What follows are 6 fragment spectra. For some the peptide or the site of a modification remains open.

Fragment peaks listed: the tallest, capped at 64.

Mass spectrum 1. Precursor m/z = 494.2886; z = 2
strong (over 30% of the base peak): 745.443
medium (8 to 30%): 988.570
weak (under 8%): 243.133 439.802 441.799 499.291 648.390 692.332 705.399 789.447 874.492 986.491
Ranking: {"LEPSK(lac)ITK": "35%"}
Assigned peaks:
243.133  b2
648.390  y5
745.443  y6
874.492  y7

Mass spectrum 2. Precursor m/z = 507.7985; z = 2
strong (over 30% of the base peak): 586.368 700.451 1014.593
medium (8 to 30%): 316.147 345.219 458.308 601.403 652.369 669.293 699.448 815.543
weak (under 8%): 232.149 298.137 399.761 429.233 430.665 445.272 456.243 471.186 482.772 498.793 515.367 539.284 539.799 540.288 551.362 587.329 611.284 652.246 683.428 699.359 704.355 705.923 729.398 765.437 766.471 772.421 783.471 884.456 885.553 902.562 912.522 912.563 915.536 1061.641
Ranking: {"EK(cm)IQLLGR": "75%"}
Assigned peaks:
298.137  b2-H2O
316.147  b2
345.219  y3
429.233  b3
458.308  y4
498.793  precursor-H2O 2+
539.284  b4-H2O
586.368  y5
652.369  b5-H2O
699.448  y6
765.437  b6-H2O
783.471  b6
885.553  y7
1014.593  precursor

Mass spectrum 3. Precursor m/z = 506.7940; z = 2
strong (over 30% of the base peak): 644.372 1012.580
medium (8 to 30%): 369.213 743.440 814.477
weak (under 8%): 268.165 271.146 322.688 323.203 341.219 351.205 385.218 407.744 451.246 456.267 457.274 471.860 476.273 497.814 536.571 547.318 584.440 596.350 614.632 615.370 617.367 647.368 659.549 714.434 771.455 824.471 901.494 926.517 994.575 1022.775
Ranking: {"TPAVPSAK(hib)R": "85%"}
Organism: Mus musculus
Order not fixed by the main ion series: S6-R9
Assigned peaks:
268.165  internal-PAV
322.688  y5 2+
341.219  a4
351.205  b4-H2O
369.213  b4
407.744  y7 2+
456.267  y8 2+
547.318  y4
644.372  y5
743.440  y6
814.477  y7
1012.580  precursor

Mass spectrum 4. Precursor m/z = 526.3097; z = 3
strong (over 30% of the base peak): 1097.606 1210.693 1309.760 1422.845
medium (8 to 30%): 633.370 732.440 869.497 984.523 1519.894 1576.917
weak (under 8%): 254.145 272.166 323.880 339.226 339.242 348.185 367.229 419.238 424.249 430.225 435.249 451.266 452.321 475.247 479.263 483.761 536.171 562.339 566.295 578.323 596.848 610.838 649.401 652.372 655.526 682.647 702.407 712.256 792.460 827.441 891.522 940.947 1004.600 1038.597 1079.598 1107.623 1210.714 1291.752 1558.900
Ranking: {"GPLVILDHVK(hib)FPR": "90%"}
Organism: Mus musculus
Specificity: one end was not made by the enzyme
Order not fixed by the main ion series: F11-R13
Assigned peaks:
367.229  b4
419.238  y3
435.249  y6 2+
451.266  internal-HVK(hib)
479.263  internal-ILDH
483.761  y7-H2O 2+
566.295  internal-DHVK(hib)
596.848  y9-H2O 2+
633.370  y4
732.440  y5
869.497  y6
984.523  y7
1079.598  y8-H2O
1097.606  y8
1210.693  y9
1291.752  y10-H2O
1309.760  y10
1422.845  y11
1519.894  y12
1576.917  precursor

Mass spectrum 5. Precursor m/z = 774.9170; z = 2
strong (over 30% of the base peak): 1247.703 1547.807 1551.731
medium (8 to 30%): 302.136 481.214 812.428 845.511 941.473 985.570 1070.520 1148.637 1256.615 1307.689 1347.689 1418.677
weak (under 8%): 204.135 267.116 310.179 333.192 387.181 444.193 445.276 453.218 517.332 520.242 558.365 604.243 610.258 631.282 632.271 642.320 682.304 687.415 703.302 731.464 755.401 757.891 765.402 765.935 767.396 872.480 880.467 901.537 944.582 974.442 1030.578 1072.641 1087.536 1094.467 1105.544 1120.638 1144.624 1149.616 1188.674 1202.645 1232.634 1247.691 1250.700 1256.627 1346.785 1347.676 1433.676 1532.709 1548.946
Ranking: {"SIC(cam)DQVNK(hib)SLLGK selected as M+1": "35%"}
Assigned peaks:
204.135  y2
517.332  y5
604.243  b5
703.302  b6
731.464  y6
765.402  precursor-H2O 2+
845.511  y7
944.582  y8
1072.641  y9
1347.689  y11
1547.807  precursor

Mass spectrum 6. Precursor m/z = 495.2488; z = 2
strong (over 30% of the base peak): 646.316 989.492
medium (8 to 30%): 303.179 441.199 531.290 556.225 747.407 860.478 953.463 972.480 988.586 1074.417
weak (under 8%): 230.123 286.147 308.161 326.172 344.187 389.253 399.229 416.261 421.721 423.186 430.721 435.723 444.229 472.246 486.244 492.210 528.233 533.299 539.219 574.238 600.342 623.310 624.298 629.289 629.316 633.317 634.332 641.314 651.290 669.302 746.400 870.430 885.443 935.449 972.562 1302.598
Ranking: {"EK(hib)DDIQR": "90%"}
Organism: Mus musculus
Order not fixed by the main ion series: E1-K2, Q6-R7
Assigned peaks:
286.147  y2-NH3
303.179  y2
326.172  b2-H2O
344.187  b2
416.261  y3
421.721  y6-H2O 2+
441.199  b3-H2O
486.244  precursor-H2O 2+
531.290  y4
556.225  b4-H2O
574.238  b4
629.289  y5-NH3
646.316  y5
669.302  b5-H2O
989.492  precursor

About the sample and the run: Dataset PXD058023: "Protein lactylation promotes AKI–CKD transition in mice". Sampled organism(s): Mus musculus. Cleaved with trypsin. Instrument for these spectra: timsTOF Pro. Multiply charged fragments may be listed at their singly charged m/z, since the data were charge-deconvoluted.